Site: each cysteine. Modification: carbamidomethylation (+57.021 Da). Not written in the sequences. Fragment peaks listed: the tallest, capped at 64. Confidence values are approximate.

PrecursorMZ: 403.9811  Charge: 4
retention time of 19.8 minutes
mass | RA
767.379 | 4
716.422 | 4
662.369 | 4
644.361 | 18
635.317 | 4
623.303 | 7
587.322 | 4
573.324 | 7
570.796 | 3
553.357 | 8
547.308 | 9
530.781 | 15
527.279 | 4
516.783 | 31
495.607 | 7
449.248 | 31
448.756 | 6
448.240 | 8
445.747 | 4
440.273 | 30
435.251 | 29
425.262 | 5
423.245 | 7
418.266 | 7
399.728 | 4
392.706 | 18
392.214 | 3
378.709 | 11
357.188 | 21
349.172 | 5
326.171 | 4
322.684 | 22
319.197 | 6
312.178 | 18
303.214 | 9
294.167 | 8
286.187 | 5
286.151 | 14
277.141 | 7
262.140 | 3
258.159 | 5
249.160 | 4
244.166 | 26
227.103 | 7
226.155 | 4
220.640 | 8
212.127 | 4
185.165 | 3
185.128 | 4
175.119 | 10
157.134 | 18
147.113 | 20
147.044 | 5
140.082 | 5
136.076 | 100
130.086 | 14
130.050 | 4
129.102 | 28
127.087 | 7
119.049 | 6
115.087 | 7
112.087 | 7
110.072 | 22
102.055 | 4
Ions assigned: 136.076 imm Y; 449.248 b8^2; 440.273 y3; 129.102 y1-H2O; 110.072 imm H; 357.188 b6^2; 147.113 y1; 157.134 internal AI-CO; 392.706 b7^2; 530.781 b9^2; 286.151 b2; 130.086 y1-NH3; 303.214 y2; 553.357 y4; 220.640 y3^2; 294.167 internal HR; 423.245 y3-NH3; 112.087 imm R-NH3; 286.187 y2-NH3; 258.159 a2; 185.128 internal AI; 767.379 b7-NH3; 212.127 y3-NH3^2; 399.728 precursor-NH3^4; 716.422 y5; 102.055 a1; 130.050 b1; 587.322 b10^2; 262.140 b7^3
Proposed peptide: (ac)-SRPSSRAIYLHRK
Estimated confidence: 0.99
Mods: acetylation on the N-terminus; Mass error: -0.3 ppm; Species: Mus musculus; Measured neutral mass: 1611.895 Da; Residues whose order the peaks leave open: P3-R6

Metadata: Sampled organism(s): Mus musculus. Conditions of this sample: fraction: SAX fraction pH 11. Digestion of the proteins employed trypsin. Fragmentation used: HCD.